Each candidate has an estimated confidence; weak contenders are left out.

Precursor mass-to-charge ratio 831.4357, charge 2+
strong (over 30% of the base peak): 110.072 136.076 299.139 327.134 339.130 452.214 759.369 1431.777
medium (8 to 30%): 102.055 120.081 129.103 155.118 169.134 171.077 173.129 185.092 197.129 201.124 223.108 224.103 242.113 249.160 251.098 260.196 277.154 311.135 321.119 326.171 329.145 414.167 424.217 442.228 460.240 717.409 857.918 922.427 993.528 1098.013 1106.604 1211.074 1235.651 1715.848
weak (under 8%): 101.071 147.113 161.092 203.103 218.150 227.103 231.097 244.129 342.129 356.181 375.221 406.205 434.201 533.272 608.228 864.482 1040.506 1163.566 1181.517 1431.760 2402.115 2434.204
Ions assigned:
101.071  imm. Q
102.055  a1
120.081  imm. F
203.103  a2
231.097  b2
260.196  y2
375.221  y3
717.409  y6
864.482  y7
993.528  y8
1106.604  y9
1235.651  y10
1431.777  y12
Peptide call: ETPVELEFTQIDKL
Confidence: 99%
PTMs: none | Explained intensity: 17% | Backbone bonds with an ion: 8 of 13 | Taxon: Bacillus subtilis | Neutral mass: 1660.857 Da | Residues the ladder does not order: E1-T2, P3-V4, T9-I11, K13-L14

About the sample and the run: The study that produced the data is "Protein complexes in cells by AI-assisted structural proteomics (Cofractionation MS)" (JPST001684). Species: Bacillus subtilis subsp. subtilis str. 168. Experimental condition: strain: 168. The protease used was trypsin. The instrument was Q Exactive.